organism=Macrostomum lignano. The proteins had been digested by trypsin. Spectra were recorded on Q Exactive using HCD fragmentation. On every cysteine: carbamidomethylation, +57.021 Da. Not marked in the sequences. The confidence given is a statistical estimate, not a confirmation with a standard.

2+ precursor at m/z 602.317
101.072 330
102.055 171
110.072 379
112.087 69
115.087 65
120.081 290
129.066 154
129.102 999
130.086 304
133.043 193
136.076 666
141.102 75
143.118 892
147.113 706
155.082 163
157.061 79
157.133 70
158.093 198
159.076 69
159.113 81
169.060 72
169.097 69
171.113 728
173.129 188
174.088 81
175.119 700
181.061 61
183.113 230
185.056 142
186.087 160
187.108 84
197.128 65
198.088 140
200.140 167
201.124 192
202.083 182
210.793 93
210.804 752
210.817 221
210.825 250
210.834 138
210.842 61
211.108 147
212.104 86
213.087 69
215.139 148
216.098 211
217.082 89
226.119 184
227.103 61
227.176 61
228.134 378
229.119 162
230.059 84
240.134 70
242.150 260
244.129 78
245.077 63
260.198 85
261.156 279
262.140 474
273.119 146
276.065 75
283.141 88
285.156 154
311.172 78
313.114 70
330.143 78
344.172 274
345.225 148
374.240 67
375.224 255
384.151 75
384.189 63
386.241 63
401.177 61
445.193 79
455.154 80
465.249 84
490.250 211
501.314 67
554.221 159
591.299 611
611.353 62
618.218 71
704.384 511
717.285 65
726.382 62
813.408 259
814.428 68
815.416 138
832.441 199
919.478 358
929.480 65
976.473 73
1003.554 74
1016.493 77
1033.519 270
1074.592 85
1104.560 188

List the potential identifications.
VANSQITDIDK, 99%

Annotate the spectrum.
129.102 y1-H2O, 143.118 a2, 171.113 b2, 147.113 y1, 591.299 y5, 704.384 y6, 262.140 y2, 919.478 y8, 101.072 immonium Q, 130.086 y1-NH3, 1033.519 y9, 375.224 y3, 490.250 y4, 832.441 y7, 1104.560 y10, 285.156 b3, 273.119 int. ANS, 815.416 y7-NH3, 445.193 int. TDID, 244.129 y2-H2O, 330.143 int. NSQ, 1016.493 y9-NH3, 814.428 y7-H2O, 401.177 int. ANSQ

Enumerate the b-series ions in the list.
b2 and b3.

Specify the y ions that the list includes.
y1, y2, y3, y4, y5, y6, y7, y8, y9 and y10.

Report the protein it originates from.
Gamma-aminobutyric acid receptor-associated protein-like 2 (A0A1I8H7K6), residues 36 to 46; it is shared, with other genes numbering 4.